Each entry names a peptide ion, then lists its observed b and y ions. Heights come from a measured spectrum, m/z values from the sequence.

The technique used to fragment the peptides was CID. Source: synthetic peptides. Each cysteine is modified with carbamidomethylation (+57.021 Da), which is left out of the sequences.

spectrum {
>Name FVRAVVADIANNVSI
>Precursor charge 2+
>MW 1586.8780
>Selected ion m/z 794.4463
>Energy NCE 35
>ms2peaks
403.245|30 (b3)
486.287|20 (b9 2+)
546.288|30 (y5)
573.351|90 (b5)
578.827|40 (b11 2+)
617.325|60 (y6)
635.849|430 (b12 2+)
671.378|170 (y13 2+)
672.419|210 (b6)
685.383|999 (b13 2+)
720.912|90 (y14 2+)
728.899|250 (b14 2+)
730.409|120 (y7)
743.456|90 (b7)
845.436|30 (y8)
858.483|100 (b8)
916.473|60 (y9)
971.567|230 (b9)
1015.542|40 (y10)
1042.604|120 (b10)
1156.647|50 (b11)
1185.647|10 (y12)
1270.690|50 (b12)
1369.759|40 (b13)
}

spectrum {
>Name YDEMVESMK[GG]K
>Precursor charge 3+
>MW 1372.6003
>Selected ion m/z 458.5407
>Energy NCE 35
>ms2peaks
147.113|40 (y1)
195.129|20 (y2 2+)
260.649|260 (y3 2+)
279.098|629 (b2)
304.165|270 (y4 2+)
368.687|130 (y5 2+)
389.251|160 (y2)
408.140|270 (b3)
418.221|300 (y6 2+)
483.741|320 (y7 2+)
520.291|230 (y3)
539.181|999 (b4)
548.262|799 (y8 2+)
605.776|609 (y9 2+)
607.323|679 (y4)
614.255|180 (b9 2+)
638.249|340 (b5)
736.366|300 (y5)
767.292|100 (b6)
835.434|110 (y6)
854.324|20 (b7)
966.475|20 (y7)
}

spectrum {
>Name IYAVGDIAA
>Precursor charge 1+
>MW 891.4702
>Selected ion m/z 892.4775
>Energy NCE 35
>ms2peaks
348.192|10 (b3)
446.225|10 (y5)
447.260|40 (b4)
504.282|20 (b5)
545.293|140 (y6)
616.330|110 (y7)
619.309|170 (b6)
732.393|999 (b7)
779.393|20 (y8)
803.430|889 (b8)
}

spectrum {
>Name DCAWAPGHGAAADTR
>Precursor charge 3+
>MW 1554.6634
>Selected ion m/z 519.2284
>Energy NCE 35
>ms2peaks
276.065|595 (b2)
347.102|281 (b3)
391.194|11 (y3)
399.696|22 (y8 2+)
428.207|22 (y9 2+)
448.179|22 (b8 2+)
462.231|22 (y4)
476.690|775 (b9 2+)
512.209|11 (b10 2+)
512.252|999 (y11 2+)
533.181|180 (b4)
547.727|45 (b11 2+)
583.246|22 (b12 2+)
604.305|213 (y6)
605.292|842 (y12 2+)
640.810|920 (y13 2+)
661.326|22 (y7)
952.460|11 (y10)
}

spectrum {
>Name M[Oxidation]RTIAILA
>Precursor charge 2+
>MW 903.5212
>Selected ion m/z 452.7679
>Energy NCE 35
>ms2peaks
203.139|110 (y2)
316.223|10 (y3)
351.702|70 (b6 2+)
408.244|999 (b7 2+)
589.313|30 (b5)
702.397|340 (b6)
}

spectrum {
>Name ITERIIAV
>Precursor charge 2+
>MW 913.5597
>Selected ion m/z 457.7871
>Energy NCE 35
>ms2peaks
189.123|70 (y2)
215.139|20 (b2)
344.182|20 (b3)
363.729|130 (b6 2+)
399.248|999 (b7 2+)
571.393|10 (y5)
613.367|30 (b5)
700.435|50 (y6)
726.451|180 (b6)
797.488|130 (b7)
801.483|10 (y7)
}

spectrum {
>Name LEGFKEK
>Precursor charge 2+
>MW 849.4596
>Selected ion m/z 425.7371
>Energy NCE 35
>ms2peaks
147.113|60 (y1)
243.134|380 (b2)
276.155|30 (y2)
288.163|10 (b5 2+)
300.155|30 (b3)
304.674|30 (y5 2+)
352.684|30 (b6 2+)
369.195|90 (y6 2+)
404.250|80 (y3)
447.224|20 (b4)
551.319|40 (y4)
575.319|20 (b5)
608.340|999 (y5)
704.361|170 (b6)
737.383|100 (y6)
}

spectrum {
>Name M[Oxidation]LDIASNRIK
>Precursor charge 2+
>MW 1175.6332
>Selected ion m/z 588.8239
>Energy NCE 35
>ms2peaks
260.197|125 (y2)
261.127|375 (b2)
376.154|500 (b3)
401.251|250 (y7 2+)
416.298|125 (y3)
458.764|250 (y8 2+)
459.229|312 (b8 2+)
489.238|562 (b4)
515.771|250 (b9 2+)
530.341|250 (y4)
560.275|500 (b5)
617.373|562 (y5)
647.307|125 (b6)
688.410|999 (y6)
761.350|437 (b7)
801.494|749 (y7)
916.521|687 (y8)
917.451|375 (b8)
1029.605|375 (y9)
1030.535|375 (b9)
}

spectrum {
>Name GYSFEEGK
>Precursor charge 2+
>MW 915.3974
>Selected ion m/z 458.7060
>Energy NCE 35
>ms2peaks
204.134|40 (y2)
221.092|300 (b2)
308.124|100 (b3)
333.177|30 (y3)
348.664|30 (y6 2+)
430.195|20 (y7 2+)
584.235|20 (b5)
609.288|170 (y5)
696.320|999 (y6)
713.278|30 (b6)
}

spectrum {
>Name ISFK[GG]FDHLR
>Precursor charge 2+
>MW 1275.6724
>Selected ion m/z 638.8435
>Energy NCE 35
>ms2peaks
201.123|10 (b2)
270.648|20 (y4 2+)
288.203|110 (y2)
425.262|330 (y3)
426.716|80 (b6 2+)
465.251|210 (y6 2+)
538.785|999 (y7 2+)
540.289|280 (y4)
551.788|20 (b8 2+)
582.301|829 (y8 2+)
590.330|170 (b4)
687.357|440 (y5)
737.398|70 (b5)
852.425|130 (b6)
929.495|130 (y6)
989.484|90 (b7)
1076.564|60 (y7)
1102.568|90 (b8)
1163.596|20 (y8)
}

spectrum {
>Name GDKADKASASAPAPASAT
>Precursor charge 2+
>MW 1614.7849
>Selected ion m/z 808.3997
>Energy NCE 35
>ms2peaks
372.188|30 (b4)
446.225|589 (y5)
487.215|110 (b5)
517.262|30 (y6)
550.273|10 (b12 2+)
585.791|40 (b13 2+)
614.314|659 (y7)
615.310|210 (b6)
634.318|40 (b14 2+)
669.836|250 (b15 2+)
685.352|250 (y8)
686.347|160 (b7)
713.352|230 (b16 2+)
722.376|270 (y16 2+)
748.871|769 (b17 2+)
772.384|160 (y9)
773.379|170 (b8)
843.421|70 (y10)
844.416|280 (b9)
930.453|100 (y11)
931.448|330 (b10)
1001.490|80 (y12)
1002.485|959 (b11)
1099.538|60 (b12)
1129.585|120 (y13)
1170.575|999 (b13)
1244.612|40 (y14)
1315.649|50 (y15)
1338.665|30 (b15)
}